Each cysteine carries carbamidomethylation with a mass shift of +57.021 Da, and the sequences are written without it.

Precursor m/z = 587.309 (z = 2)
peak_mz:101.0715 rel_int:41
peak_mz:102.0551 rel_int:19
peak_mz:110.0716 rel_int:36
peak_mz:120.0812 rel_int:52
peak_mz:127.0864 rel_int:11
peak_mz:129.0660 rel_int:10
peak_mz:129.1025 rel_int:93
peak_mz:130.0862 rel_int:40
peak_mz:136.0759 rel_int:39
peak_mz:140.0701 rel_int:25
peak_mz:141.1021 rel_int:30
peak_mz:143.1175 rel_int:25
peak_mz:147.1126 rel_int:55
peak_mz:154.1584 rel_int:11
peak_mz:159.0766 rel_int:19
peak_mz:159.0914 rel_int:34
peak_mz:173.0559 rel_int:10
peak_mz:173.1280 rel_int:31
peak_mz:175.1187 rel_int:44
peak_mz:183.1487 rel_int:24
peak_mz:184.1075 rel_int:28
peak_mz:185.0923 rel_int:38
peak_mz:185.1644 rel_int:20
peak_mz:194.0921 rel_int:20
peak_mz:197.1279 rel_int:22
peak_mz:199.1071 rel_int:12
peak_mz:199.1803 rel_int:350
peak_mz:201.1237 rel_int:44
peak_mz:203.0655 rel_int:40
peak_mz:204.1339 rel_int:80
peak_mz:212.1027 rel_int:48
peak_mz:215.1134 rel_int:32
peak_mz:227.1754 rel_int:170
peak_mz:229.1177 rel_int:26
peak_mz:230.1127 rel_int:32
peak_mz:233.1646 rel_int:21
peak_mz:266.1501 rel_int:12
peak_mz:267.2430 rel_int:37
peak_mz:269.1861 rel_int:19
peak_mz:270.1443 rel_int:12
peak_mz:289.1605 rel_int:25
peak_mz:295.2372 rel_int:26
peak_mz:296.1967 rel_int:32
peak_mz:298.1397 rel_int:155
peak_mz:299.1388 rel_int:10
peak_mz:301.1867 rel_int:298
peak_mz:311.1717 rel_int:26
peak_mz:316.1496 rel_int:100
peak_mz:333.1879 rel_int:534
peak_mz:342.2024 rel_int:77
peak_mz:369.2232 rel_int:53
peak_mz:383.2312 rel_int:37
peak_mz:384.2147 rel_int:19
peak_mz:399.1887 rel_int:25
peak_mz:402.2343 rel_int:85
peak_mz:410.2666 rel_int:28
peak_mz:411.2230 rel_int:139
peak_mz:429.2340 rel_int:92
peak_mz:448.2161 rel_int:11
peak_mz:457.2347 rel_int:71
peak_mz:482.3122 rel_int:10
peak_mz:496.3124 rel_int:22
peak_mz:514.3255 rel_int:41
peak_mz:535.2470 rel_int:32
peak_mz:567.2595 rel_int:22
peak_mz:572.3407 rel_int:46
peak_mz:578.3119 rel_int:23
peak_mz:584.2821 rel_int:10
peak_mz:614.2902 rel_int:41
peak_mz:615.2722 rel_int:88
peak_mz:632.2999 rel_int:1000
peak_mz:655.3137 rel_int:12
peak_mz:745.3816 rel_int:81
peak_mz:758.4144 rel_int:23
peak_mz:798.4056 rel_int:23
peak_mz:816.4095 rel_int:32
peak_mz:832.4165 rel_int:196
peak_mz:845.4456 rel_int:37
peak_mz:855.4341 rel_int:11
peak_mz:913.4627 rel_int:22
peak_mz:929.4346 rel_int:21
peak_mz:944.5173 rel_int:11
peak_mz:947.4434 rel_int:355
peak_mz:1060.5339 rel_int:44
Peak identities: none made
Rank 1: no reliable match
Neutral mass: 1172.603 Da

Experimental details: This one is from Homo sapiens. Recorded for this sample: material: brain tumor tissue lysate; treatment: immunoprecipitation with anti-ANXA2 antibody; extract: ANXA2 immunoprecipitate, SDS-PAGE separated. Proteolysis was carried out with trypsin. MS2 spectra: HCD, acquired on Q Exactive.